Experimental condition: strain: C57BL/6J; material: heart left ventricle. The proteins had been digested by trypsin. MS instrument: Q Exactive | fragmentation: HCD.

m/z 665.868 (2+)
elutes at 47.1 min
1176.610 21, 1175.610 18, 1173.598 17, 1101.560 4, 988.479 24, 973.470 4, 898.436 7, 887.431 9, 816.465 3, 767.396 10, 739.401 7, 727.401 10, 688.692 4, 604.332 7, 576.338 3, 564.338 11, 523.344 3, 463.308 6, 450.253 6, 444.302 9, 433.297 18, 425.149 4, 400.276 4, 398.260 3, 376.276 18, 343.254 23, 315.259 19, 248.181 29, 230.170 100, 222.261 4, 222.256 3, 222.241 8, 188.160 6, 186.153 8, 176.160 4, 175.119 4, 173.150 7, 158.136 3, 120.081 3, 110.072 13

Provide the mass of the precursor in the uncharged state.
In daltons, 1329.721, from (m/z − 1.00728) × 2.

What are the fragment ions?
230.170: cleaved tag | 315.259: a1 | 343.254: b1 | 376.276: y1 | 425.149: internal TC(cam)Y | 433.297: y2 | 444.302: b2 | 564.338: y3 | 576.338: a3 | 604.332: b3 | 727.401: y4 | 739.401: a4 | 767.396: b4 | 887.431: y5 | 898.436: b5 | 988.479: y6

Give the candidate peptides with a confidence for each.
- (tmt)-ITC(cam)YMGK(tmt): secure

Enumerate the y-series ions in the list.
y1, y2, y3, y4, y5 and y6.

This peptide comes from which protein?
Complement factor H (Cfh, P06909), residues 918 to 924.

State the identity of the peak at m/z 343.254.
The peak at m/z 343.254 is b1: the first residue (I), charge 1+.